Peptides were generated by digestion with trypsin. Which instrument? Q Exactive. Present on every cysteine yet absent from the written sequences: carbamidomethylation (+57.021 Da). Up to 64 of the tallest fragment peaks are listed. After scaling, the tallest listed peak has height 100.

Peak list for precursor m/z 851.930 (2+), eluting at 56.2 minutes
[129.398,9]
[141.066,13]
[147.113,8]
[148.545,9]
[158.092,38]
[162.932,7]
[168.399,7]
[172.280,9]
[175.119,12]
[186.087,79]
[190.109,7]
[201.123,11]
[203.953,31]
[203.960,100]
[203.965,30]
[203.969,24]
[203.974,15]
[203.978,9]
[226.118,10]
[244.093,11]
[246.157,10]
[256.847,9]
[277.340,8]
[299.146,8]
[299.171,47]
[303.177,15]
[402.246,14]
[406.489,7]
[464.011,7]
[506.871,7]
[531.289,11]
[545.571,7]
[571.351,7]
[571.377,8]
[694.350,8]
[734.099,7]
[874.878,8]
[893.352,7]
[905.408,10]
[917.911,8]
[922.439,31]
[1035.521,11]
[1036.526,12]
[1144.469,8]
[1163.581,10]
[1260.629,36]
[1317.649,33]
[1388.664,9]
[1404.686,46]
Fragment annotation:
* 175.119 = y1
* 303.177 = y2
* 402.246 = y3
* 531.289 = y4
* 694.350 = y5
* 922.439 = y7
* 1035.521 = y8
* 1163.581 = y9
* 1260.629 = y10
* 1317.649 = y11
* 1404.686 = y12
* 186.087 = b2
* 299.171 = b3
* 905.408 = y7-NH3
* 158.092 = a2
* 201.123 = internal LS
* 226.118 = internal PQ
* 1036.526 = y8 M+1
Suggested sequence: NALSGPQLNNYEVQR
Probability: 0.99
Calculated mass: 1701.8434 Da | Explained intensity: 51% | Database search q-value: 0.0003 | Specificity: one end was not made by the enzyme | Stretches of unproven order: N1-A2